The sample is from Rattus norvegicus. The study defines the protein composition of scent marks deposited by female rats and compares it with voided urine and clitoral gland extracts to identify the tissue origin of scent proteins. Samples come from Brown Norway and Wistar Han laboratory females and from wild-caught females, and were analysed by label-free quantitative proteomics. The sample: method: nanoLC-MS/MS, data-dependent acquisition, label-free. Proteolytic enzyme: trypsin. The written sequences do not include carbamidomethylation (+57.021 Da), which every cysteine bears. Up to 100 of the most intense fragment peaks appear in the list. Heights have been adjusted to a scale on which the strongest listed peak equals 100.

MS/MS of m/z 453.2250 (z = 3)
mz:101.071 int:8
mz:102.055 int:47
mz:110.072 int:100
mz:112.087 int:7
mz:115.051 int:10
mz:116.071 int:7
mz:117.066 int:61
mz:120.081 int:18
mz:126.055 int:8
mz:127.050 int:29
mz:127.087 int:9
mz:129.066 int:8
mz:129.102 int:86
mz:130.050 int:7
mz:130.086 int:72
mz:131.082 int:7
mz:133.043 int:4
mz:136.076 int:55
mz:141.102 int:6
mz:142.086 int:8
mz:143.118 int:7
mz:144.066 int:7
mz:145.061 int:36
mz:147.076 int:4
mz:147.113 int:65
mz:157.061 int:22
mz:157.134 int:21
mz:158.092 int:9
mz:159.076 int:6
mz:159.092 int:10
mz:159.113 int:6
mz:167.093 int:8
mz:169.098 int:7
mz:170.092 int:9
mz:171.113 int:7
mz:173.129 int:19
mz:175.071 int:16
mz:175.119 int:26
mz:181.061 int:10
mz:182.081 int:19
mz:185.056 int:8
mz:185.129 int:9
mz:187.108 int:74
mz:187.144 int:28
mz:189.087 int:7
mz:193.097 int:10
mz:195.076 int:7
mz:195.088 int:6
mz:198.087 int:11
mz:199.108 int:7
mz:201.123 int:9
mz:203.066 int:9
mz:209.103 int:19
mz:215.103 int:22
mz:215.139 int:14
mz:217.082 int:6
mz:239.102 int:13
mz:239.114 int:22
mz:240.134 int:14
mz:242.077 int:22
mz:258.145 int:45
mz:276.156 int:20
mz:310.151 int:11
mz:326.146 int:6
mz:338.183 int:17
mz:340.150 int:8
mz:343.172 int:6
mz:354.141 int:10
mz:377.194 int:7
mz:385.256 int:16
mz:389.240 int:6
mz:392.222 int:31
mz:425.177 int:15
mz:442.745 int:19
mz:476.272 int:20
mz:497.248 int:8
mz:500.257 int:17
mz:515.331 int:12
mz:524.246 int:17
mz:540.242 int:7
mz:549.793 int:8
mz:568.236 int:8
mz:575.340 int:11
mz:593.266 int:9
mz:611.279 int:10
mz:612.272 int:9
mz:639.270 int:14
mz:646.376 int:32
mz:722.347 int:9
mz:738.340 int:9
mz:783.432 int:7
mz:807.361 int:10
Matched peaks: immonium E (102.06); immonium H (110.07); a2 (117.07); b2-H2O (127.05); y1-H2O (129.10); y1-NH3 (130.09); b2 (145.06); y1 (147.11); b3-H2O (242.08); y2-H2O (258.15); y2 (276.16); internal-THA (310.15); internal-DTH (354.14); y3 (389.24); y7^2+ (392.22); internal-DTHA (425.18); y8^2+ (442.75); y4 (476.27); y9^2+ (500.26); y10^2+ (549.79); y5 (575.34); y6 (646.38); y7 (783.43)
Peptide: GSDVDTHAVSLEK, 0.99
Protein: Amino acid transporter heavy chain SLC3A1 (Slc3a1, Q64319)
Position in protein: 628-640
Organism: Rattus norvegicus
Measured neutral mass: 1356.653 Da
Order not shown by the fragments: G1-S2